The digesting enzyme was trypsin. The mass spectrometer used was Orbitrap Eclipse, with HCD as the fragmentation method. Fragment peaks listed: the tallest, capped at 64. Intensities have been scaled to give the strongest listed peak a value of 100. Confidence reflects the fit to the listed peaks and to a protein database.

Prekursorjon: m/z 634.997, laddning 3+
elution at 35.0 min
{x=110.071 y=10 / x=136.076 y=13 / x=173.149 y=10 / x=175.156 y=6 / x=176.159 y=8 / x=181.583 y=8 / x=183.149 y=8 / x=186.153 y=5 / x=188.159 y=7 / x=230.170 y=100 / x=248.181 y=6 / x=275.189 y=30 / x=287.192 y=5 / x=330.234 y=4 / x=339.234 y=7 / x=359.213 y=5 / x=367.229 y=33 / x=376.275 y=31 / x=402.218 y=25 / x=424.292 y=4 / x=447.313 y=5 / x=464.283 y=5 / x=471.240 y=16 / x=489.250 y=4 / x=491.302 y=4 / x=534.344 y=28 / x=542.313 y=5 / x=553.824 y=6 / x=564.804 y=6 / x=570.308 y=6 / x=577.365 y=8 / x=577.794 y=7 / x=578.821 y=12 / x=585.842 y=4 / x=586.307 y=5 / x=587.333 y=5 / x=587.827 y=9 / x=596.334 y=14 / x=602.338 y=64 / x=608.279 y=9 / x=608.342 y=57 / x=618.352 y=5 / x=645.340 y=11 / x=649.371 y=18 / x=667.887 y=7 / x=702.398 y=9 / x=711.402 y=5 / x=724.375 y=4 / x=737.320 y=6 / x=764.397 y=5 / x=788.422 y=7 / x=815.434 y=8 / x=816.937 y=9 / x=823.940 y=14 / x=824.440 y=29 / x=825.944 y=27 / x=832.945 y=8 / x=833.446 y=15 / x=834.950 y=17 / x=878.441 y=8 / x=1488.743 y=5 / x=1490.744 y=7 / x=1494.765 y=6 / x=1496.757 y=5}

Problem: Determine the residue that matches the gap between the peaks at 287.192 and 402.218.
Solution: The gap equals 115.026 and corresponds to aspartate (D), which has a residue mass of 115.027.

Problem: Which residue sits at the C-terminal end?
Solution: K, lysine.

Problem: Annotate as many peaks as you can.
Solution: tag ion = 230.170, b1 = 287.192, y1 = 376.275, b2 = 402.218, y2 = 447.313, b5-H3PO4 2+ = 464.283, b3-H3PO4 = 471.240, y3 = 534.344, b7-H3PO4 2+ = 578.821, internal K[TMT6plex]ND = 587.333, parent-H3PO4 3+ = 602.338, y7 2+ = 618.352, y4 = 649.371, y8 2+ = 667.887, y9-H3PO4 2+ = 702.398, y5 = 764.397, y6 = 878.441

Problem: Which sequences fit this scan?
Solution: [TMT6plex]-GDS[Phospho]VK[TMT6plex]NDDSAK[TMT6plex] (99%)